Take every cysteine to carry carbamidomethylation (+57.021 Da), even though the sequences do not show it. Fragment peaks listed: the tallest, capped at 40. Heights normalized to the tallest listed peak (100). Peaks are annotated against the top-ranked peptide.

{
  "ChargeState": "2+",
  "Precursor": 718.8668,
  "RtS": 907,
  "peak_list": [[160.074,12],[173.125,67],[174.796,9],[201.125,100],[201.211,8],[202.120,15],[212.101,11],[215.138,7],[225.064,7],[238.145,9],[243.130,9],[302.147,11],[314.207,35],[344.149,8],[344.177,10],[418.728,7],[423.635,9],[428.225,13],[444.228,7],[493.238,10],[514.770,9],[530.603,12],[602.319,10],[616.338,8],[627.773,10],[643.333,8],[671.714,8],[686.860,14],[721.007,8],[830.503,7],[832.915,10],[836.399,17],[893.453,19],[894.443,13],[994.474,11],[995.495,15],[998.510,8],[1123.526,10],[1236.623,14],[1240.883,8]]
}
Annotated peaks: y4 493.238, y7++ +PFV 418.728, y8 +G 893.453, y10 +ET 1123.526, y11 +L 1236.623, b2 +TV 201.125, b3 +L 314.207, a2 173.125, int. GPF 302.147
Potential peptides:
1. TVLETGPFVSCVK	90%
Mods: only the fixed ones | Chemical formula: C64H105N15O20S | Calculated monoisotopic mass: 1435.7381 Da | Intensity explained: 47% | Bonds covered: 5 of 12 | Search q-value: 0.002 | Precursor neutral mass: 1435.719 Da

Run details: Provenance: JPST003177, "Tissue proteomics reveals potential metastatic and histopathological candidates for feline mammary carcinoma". The study profiles the tissue proteome of feline mammary carcinoma to find candidate markers of metastasis and of histological grade and type. Tumour tissues from cats with metastatic and non-metastatic carcinoma, of various grades and types, were analysed by shotgun LC-MS/MS, with control tissues for comparison. Most samples were injected several times. Proteins were proteolysed with trypsin.